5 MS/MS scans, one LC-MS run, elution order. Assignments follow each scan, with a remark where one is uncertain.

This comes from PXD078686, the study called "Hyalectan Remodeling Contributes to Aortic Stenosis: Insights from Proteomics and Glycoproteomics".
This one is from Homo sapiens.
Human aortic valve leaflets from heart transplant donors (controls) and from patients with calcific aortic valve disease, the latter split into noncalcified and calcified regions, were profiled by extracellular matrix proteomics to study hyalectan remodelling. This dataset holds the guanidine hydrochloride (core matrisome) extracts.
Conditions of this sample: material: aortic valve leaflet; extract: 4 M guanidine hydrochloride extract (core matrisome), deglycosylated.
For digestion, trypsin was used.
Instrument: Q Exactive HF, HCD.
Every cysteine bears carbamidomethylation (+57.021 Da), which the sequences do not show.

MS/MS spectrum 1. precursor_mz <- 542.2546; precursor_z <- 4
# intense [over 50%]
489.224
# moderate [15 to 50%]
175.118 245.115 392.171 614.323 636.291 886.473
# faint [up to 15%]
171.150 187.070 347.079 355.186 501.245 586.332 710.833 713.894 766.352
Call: RSEQLKEESEGEQFPGCR [90%]
PTMs: only the fixed ones
Protein: Spondin-1 (SPON1, Q9HCB6)
Identified fragments: 175.118 -> y1, 392.171 -> y3, 489.224 -> y4, 245.115 -> y4++, 636.291 -> y5, 501.245 -> b4, 614.323 -> b5, 586.332 -> a5, 187.070 -> int. EG

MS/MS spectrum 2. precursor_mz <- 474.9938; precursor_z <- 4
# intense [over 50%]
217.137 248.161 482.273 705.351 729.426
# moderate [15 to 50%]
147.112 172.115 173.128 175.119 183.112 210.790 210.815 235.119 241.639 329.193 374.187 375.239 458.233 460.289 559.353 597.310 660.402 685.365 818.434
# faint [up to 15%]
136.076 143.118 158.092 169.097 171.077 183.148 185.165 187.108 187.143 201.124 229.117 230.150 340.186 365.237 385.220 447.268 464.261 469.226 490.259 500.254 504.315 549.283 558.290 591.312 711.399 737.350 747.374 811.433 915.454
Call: VDTKPLEESSTLDPHTK [90%]
PTMs: none
Protein: Nidogen-2 (NID2, Q14112)
Identified fragments: 147.112 -> y1, 248.161 -> y2, 385.220 -> y3, 482.273 -> y4, 241.639 -> y4++, 811.433 -> y7, 500.254 -> b9++, 230.150 -> y2-H2O, 464.261 -> y4-H2O, 187.108 -> a2, 340.186 -> int. PLE

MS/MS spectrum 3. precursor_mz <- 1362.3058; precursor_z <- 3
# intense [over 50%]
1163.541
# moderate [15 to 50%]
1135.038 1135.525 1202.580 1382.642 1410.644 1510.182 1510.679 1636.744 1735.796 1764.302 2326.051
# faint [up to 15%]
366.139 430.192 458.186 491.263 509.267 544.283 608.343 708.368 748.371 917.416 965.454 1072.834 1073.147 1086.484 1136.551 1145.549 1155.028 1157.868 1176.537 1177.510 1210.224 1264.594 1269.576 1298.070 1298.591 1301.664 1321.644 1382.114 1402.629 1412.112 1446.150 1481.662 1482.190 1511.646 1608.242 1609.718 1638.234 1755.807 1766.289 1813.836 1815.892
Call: not identified

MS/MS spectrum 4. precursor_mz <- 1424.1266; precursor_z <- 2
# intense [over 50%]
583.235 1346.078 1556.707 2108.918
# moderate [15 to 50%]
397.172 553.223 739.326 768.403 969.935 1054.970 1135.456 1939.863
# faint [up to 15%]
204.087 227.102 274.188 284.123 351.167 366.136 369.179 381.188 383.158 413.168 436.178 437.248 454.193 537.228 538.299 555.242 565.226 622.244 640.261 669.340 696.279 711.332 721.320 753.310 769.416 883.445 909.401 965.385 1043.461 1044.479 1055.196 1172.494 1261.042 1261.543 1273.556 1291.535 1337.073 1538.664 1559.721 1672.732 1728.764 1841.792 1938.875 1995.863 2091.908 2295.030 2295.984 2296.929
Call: unidentified

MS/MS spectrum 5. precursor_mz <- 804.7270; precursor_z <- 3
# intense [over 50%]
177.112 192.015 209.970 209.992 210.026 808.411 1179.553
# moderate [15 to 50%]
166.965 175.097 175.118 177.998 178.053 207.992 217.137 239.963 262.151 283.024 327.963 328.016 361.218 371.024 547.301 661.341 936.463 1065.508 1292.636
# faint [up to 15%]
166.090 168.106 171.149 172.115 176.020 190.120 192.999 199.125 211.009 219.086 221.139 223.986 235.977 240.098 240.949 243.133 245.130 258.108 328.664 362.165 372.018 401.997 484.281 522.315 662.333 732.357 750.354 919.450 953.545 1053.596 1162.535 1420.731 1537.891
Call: no peptide assigned